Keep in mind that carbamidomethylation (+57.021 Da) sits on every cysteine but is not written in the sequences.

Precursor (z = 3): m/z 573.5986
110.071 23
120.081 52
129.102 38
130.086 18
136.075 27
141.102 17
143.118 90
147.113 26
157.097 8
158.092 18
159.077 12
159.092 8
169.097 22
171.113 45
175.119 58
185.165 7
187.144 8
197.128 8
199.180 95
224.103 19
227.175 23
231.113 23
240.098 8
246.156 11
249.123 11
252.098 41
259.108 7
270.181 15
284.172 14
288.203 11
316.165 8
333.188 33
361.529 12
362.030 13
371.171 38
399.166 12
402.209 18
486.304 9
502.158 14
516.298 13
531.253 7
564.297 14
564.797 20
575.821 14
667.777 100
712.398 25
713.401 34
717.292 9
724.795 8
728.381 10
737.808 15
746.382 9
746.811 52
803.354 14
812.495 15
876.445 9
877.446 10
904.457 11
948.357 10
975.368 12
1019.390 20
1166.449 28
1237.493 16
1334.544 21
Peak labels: [(120.081, "immonium F"), (129.102, "y1-H2O"), (130.086, "y1-NH3"), (147.113, "y1"), (199.180, "a2"), (224.103, "y4-H2O^2"), (227.175, "b2"), (316.165, "internal PAF"), (667.777, "y12^2"), (737.808, "y14-H2O^2"), (746.811, "y14^2"), (803.354, "y15^2"), (948.357, "y8"), (1019.390, "y9"), (1166.449, "y10"), (1237.493, "y11"), (1334.544, "y12")]
Likeliest peptide: IIGTPAFACEATTGCK with a sodium ion in place of a proton (+21.982 Da); the site is not settled
Match confidence: 90%
Precursor neutral mass: 1717.774 Da

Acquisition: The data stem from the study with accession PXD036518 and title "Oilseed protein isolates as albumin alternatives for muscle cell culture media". Conditions of this sample: organism: Brassica napus; material: rapeseed protein isolate; extract: alkaline extraction, acid precipitation, soluble at pH 7.2, ultrafiltration 3 kDa. Protein cleavage by trypsin. Acquisition: HCD on Orbitrap Exploris 480.